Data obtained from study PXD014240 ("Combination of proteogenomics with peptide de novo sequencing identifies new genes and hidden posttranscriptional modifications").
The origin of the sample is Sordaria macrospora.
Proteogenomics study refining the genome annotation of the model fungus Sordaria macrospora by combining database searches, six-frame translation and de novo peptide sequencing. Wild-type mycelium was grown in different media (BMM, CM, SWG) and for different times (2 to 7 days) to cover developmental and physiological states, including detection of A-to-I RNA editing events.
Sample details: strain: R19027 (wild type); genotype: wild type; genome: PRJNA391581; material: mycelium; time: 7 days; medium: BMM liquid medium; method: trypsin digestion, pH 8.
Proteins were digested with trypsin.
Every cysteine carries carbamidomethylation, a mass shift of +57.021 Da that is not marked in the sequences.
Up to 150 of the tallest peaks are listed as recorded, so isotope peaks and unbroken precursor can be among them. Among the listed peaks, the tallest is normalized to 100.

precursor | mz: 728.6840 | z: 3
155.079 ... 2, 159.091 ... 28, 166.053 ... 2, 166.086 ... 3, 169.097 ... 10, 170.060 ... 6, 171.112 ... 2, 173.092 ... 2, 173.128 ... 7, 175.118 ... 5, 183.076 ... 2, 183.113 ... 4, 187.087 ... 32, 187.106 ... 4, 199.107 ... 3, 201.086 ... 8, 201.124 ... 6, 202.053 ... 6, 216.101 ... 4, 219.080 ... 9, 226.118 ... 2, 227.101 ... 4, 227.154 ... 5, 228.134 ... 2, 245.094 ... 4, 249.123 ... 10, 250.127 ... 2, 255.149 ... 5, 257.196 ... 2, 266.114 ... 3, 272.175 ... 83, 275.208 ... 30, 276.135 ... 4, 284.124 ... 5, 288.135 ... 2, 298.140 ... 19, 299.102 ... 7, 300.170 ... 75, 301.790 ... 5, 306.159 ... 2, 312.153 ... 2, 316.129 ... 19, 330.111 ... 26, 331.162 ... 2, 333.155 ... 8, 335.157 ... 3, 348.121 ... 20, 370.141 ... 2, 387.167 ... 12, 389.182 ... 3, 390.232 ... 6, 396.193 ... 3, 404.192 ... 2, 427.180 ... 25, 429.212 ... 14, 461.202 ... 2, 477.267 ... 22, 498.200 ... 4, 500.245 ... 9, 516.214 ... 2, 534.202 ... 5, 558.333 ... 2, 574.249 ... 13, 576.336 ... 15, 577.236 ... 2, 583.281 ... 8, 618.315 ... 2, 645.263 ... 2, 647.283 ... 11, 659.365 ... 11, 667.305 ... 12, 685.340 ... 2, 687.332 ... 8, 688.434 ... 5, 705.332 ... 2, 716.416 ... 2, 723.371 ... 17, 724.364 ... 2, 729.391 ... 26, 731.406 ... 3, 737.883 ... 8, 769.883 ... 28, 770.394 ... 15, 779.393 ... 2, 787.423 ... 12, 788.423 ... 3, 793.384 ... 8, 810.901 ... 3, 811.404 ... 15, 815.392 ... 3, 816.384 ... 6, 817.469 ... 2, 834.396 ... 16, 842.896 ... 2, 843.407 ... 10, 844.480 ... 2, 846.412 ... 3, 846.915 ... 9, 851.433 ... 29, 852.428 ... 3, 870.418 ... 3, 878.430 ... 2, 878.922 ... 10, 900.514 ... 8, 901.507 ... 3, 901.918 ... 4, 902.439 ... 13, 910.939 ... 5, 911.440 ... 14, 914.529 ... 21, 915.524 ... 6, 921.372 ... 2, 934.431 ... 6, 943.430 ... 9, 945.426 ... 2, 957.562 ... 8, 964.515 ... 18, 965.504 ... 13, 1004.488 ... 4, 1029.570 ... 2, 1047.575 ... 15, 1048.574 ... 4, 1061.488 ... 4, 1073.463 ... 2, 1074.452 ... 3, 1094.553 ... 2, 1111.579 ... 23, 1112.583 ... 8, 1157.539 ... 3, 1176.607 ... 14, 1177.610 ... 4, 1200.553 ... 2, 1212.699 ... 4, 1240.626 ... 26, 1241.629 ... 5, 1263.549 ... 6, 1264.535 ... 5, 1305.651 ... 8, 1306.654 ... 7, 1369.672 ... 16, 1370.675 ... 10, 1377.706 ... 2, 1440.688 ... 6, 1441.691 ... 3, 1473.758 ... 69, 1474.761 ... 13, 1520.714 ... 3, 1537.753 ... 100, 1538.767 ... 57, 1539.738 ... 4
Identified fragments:
ion	m/z
y2	275.208
y3	390.232
y4	477.267
y5	576.336
y6	723.371
y7	851.433
y8	964.515
y9	1111.579
y10	1240.626
y11	1369.672
y11^2	685.340
y12	1440.688
y13	1537.753
y14^2	842.896
y15^2	878.430
b2	300.170
b3	429.212
b4	500.245
b5	647.283
b7	815.392
b9	1073.463
y2-H2O	257.196
y3-NH3^2	187.106
y5-H2O	558.333
y7-NH3	834.396
y8-CH4SO	900.514
y9-NH3	1094.553
y13-CH4SO	1473.758
y13-NH3	1520.714
y14-CH4SO^2	810.901
y16-NH3^2	934.431
a2	272.175
int. PA	169.097
int. EA-CO	173.092
int. EA-H2O	183.076
int. EA	201.086
int. AM[Oxidation]	219.080
int. M[Oxidation]P	245.094
int. WE-CO	288.135
int. PAE	298.140
int. WE	316.129
int. EAM[Oxidation]-H2O	330.111
int. SDK	331.162
int. EAM[Oxidation]	348.121
int. WEA	387.167
int. PAEE	427.180
int. WEAM[Oxidation]	534.202
int. PAEEF	574.249
int. PAEEFI	687.332
Imm-W	159.091
y9+i	1112.583
y10+i	1241.629
y11+i	1370.675
y12+i	1441.691
y13-CH4SO+i	1474.761
y13+i	1538.767
Proposed peptides: {"LWEAM[Oxidation]PAEEFIQM[Oxidation]VSDKK": "99%"}
Monoisotopic mass: 2183.0279 Da; Precursor error: +1.0 ppm; Bond coverage: 15 of 17; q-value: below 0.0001; Measured neutral mass: 2183.030 Da; Residues whose order the peaks leave open: L1-W2